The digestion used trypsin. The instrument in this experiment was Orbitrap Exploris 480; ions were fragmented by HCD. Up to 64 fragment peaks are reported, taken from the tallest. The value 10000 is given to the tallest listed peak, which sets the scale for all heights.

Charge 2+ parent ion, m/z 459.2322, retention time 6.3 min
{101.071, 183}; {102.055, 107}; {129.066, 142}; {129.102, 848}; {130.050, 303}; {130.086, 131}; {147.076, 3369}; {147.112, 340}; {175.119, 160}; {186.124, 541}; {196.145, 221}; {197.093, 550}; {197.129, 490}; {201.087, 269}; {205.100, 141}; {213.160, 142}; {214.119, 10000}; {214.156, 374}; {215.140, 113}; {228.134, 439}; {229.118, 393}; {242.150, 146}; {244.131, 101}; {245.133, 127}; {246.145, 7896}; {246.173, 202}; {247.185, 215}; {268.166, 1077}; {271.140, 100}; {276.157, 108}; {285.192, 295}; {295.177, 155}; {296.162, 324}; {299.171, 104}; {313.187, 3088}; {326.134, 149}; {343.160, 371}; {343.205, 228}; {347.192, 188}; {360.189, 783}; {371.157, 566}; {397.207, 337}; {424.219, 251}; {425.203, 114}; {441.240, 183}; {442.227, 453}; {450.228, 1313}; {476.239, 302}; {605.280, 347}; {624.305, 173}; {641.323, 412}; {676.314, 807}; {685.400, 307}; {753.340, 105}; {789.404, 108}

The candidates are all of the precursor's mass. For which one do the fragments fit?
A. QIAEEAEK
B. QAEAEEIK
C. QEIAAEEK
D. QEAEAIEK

The answer is A. How many b and y ions match? 10 for A, 2 for B, 5 for C and 3 for D.

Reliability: high
Ions assigned: 147.112 [y1] | 276.157 [y2] | 347.192 [y3] | 476.239 [y4] | 605.280 [y5] | 676.314 [y6] | 789.404 [y7] | 242.150 [b2] | 313.187 [b3] | 442.227 [b4] | 129.102 [y1-H2O] | 130.086 [y1-NH3] | 295.177 [b3-H2O] | 296.162 [b3-NH3] | 424.219 [b4-H2O] | 425.203 [b4-NH3] | 624.305 [b6-H2O] | 753.340 [b7-H2O] | 101.071 [a1] | 214.156 [a2] | 285.192 [a3] | 450.228 [prec-H2O++] | 102.055 [immonium E]